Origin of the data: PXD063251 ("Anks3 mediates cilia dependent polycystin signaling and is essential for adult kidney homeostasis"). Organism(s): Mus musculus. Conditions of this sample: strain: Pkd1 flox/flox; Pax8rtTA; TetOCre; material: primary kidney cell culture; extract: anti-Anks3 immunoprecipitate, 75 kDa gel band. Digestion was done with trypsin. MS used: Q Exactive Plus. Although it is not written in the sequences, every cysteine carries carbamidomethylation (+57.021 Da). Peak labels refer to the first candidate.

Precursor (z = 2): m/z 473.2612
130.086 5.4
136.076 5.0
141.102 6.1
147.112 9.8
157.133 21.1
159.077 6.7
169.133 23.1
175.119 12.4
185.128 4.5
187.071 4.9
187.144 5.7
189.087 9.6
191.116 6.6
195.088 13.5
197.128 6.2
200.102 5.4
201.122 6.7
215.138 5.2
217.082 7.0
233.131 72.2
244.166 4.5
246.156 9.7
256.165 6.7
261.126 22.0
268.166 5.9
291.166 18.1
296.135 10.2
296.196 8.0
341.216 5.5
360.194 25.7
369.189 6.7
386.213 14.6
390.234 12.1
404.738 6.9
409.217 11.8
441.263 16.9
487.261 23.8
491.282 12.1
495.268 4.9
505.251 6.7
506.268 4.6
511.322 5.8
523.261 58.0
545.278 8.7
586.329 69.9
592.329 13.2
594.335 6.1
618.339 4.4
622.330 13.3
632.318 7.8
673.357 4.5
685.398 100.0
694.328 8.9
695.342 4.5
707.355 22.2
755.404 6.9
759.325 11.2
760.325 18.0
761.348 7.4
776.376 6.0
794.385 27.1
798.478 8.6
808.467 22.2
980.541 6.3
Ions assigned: 175.119 [y1] | 386.213 [y3] | 487.261 [y4] | 586.329 [y5] | 685.398 [y6] | 798.478 [y7] | 261.126 [b2] | 360.194 [b3] | 369.189 [y3-NH3] | 197.128 [b2-CH4SO] | 296.196 [b3-CH4SO] | 233.131 [a2] | 441.263 [p-CH4SO²⁺]
Top hit: M(ox)IVVTPNR
Estimated probability: 0.99
Competing matches: none
Mods: oxidation on M1 | Chemical formula: C40H72N12O12S | Share of listed intensity explained: 42% | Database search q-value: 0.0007 | Protein match: GATOR2 complex protein MIOS (Mios, Q8VE19) | Location: 338-345 | Species: Mus musculus